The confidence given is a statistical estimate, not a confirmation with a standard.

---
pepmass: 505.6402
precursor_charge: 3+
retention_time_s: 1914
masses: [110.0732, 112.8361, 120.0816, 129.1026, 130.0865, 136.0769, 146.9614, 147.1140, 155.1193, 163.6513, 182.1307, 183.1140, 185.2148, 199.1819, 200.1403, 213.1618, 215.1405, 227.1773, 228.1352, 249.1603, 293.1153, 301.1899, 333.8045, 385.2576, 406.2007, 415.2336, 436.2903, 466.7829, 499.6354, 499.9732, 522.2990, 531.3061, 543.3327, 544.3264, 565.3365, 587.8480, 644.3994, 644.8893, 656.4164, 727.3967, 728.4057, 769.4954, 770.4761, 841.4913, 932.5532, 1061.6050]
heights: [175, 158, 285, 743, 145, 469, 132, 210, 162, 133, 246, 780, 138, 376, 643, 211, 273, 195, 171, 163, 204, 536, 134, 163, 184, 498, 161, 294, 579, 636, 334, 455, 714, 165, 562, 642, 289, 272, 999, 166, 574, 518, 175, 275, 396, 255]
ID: QVLLEYLLKNPGK
Estimated probability: 0.99
PTMs: none
Elemental formula: C71H119N17O19
Mass error: +7.9 ppm
Intensity explained: 78%
Bonds covered: 10 of 12
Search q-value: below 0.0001
Protein match: ABC-type sugar transport system, periplasmic component (DEACI_0325, A0A8S0W1Q1)
Protein's organism: Acididesulfobacillus acetoxydans
Measured neutral mass: 1513.899 Da
Peak annotations: y1 147.1140 | y3 301.1899 | y4 415.2336 | y5 543.3327 | y6 656.4164 | y7 769.4954 | y7++ 385.2576 | y8 932.5532 | y8++ 466.7829 | y9 1061.6050 | y9++ 531.3061 | y10++ 587.8480 | y11++ 644.3994 | b2 228.1352 | y1-H2O 129.1026 | y1-NH3 130.0865 | y9-H2O++ 522.2990 | b4-H2O 436.2903 | b5-H2O 565.3365 | b6-H2O 728.4057 | b7-H2O 841.4913 | a2 200.1403 | prec-H2O+++ 499.6354 | prec-NH3+++ 499.9732 | internal LL-CO 199.1819 | internal VL 213.1618 | internal LL 227.1773 | internal EY 293.1153 | internal LEY 406.2007 | immonium Y 136.0769

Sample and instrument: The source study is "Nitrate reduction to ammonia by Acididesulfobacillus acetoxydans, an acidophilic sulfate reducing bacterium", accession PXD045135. Sample source (organism): Acididesulfobacillus acetoxydans. Acididesulfobacillus acetoxydans, an acidophilic sulfate reducer, was grown with nitrate or sulfate as electron acceptor to find enzymes of dissimilatory nitrate reduction to ammonium. Comparative proteomics of four biological replicates per condition was performed. Recorded for this sample: strain: DSM 29876; material: cells; medium: anoxic basal medium with glycerol and yeast extract; time: mid-exponential phase; treatment: nitrate as electron acceptor (20 mM nitrate). The enzyme used for digestion was trypsin. Spectra were acquired by HCD fragmentation; the instrument was Orbitrap Exploris 480.